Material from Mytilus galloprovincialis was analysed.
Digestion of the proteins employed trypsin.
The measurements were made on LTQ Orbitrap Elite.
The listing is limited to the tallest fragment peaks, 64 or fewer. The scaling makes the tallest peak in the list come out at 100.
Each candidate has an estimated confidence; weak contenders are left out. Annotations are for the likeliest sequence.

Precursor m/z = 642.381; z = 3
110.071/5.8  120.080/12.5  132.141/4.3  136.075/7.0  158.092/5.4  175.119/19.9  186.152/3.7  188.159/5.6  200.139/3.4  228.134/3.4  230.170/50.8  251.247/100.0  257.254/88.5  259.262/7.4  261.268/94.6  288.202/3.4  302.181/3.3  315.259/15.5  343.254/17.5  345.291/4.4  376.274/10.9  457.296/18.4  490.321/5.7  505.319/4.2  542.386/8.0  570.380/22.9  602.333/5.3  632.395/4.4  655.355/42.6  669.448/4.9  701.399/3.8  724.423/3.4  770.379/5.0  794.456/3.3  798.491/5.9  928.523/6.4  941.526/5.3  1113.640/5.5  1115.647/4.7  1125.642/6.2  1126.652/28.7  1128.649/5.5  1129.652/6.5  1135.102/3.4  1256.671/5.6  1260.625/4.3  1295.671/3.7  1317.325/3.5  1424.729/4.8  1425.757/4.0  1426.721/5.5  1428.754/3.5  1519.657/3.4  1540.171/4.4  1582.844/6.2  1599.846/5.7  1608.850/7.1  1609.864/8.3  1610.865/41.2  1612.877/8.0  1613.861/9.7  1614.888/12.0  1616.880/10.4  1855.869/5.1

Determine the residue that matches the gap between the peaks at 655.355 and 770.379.
The match is aspartate (D): gap 115.024, residue mass 115.027.

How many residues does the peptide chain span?
Length: 12 residues.

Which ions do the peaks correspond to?
y1 = 175.119; y2 = 288.202; y5 = 655.355; y6 = 770.379; y8 = 1256.671; b1 = 343.254; b2 = 457.296; b3 = 570.380; b4 = 669.448; b5 = 798.491; y1-NH3 = 158.092; a1 = 315.259; a3 = 542.386; internal EK(+229.16)D = 602.333; internal VEK(+229.16)D = 701.399; imm(F) = 120.080; imm(Y) = 136.075; tag ion = 230.170

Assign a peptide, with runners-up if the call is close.
1. (+229.16)-LNLVEK(+229.16)DYFGLR (99%)